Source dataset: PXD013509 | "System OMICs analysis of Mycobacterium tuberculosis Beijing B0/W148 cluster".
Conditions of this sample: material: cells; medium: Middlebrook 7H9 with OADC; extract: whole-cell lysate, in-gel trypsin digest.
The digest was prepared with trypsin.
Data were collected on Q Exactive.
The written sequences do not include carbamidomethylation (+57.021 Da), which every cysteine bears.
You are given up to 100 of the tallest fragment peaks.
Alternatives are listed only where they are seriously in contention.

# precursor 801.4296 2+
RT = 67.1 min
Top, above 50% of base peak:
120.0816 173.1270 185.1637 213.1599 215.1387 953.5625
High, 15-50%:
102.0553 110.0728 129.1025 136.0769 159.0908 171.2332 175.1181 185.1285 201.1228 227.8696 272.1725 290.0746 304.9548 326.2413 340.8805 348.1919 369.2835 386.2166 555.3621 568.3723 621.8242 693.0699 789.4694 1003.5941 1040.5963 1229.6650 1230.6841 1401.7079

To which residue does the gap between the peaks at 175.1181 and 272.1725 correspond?
The step is 97.0544; proline (P) has residue mass 97.0528 and matches it.

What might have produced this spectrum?
SLGDPETIAYGLIPR [99%]

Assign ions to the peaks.
y1 175.1181, y2 272.1725, y5 555.3621, y7 789.4694, y9 1003.5941, y11 1229.6650, b2 201.1228, a2 173.1270, int(IAY) 348.1919, imm E 102.0553, imm Y 136.0769

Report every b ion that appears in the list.
b2.

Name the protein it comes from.
Magnesium chelatase (CAB90_01087, A0A2I7W551), residues 161 to 175; it is shared, with other genes numbering 2.